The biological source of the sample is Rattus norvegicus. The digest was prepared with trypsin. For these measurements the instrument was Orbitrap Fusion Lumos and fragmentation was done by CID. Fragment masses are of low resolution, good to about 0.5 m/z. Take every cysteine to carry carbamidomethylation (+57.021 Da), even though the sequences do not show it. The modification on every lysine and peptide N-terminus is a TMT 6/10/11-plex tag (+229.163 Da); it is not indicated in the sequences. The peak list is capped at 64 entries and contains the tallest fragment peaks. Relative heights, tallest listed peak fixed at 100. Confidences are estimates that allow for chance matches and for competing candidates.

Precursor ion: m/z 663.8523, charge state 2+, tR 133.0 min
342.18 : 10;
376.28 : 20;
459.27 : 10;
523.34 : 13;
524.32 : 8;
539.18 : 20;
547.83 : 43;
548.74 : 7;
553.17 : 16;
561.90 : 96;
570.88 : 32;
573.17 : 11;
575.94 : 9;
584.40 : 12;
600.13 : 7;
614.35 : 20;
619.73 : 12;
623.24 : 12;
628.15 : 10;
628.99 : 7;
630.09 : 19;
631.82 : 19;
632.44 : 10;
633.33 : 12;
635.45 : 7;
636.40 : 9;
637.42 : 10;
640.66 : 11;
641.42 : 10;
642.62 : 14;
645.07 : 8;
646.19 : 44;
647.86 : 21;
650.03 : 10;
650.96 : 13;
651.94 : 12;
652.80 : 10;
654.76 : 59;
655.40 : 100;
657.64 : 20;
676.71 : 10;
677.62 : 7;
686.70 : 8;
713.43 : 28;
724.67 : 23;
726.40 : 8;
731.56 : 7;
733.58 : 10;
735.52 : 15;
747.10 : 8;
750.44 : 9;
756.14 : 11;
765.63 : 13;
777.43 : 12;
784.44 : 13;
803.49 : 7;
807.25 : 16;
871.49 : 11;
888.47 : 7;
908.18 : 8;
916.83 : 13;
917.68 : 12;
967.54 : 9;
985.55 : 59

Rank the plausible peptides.
#1 QLLEASNHW, 95%

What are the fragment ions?
342.18 y2; 614.35 y5; 584.40 b3; 713.43 b4; 784.44 b5; 871.49 b6; 985.55 b7; 561.90 b8++; 967.54 b7-H2O; 654.76 prec-H2O++

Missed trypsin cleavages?
None.

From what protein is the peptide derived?
Aspartate dehydrogenase domain-containing protein (Aspdh, Q5I0J9), residues 113 to 121 (shared; other genes: 1).